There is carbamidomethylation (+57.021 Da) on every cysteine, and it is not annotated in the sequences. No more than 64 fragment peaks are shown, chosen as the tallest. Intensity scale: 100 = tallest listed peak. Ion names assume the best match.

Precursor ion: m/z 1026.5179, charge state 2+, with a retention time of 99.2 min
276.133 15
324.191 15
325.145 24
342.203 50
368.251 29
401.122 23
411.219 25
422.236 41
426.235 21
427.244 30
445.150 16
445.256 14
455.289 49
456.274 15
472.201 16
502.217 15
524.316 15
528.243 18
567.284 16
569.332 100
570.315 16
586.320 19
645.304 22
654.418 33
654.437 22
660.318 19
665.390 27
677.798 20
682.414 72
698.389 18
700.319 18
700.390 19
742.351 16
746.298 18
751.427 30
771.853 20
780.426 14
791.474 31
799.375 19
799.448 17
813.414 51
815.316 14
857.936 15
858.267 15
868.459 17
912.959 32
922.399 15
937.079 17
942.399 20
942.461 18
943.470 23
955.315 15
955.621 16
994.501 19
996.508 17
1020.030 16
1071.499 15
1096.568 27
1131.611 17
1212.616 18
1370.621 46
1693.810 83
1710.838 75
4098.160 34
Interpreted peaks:
mz,ion
422.24,y4
698.39,y6
813.41,y7
942.46,y8
1071.50,y9
1370.62,y12
742.35,y13++
799.38,y14++
1710.84,y15
342.20,b3
455.29,b4
569.33,b5
682.41,b6
1693.81,y15-NH3
324.19,b3-H2O
665.39,b6-NH3
654.42,a6
276.13,int(FGA)
Candidate: DLIININNAEEDYLFGAK [0.99]
Modified residues: none
Theoretical neutral mass: 2051.0211 Da
Mass error: +0.1 ppm
Explained intensity: 45%
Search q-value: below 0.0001
Protein match: Vacuolar membrane protease (SPCC1919.12c, O94479)
Organism: Schizosaccharomyces pombe
Residues the ladder does not order: D1-I3, N7-A9, Y13-L14, F15-K18

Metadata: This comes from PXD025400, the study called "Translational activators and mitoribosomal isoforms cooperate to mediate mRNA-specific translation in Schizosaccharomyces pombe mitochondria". Taxon: Schizosaccharomyces pombe 927. The sample: material: mitochondria; extract: anti-cMyc immunoprecipitate. Protease for the digest: trypsin. Instrument: timsTOF Pro.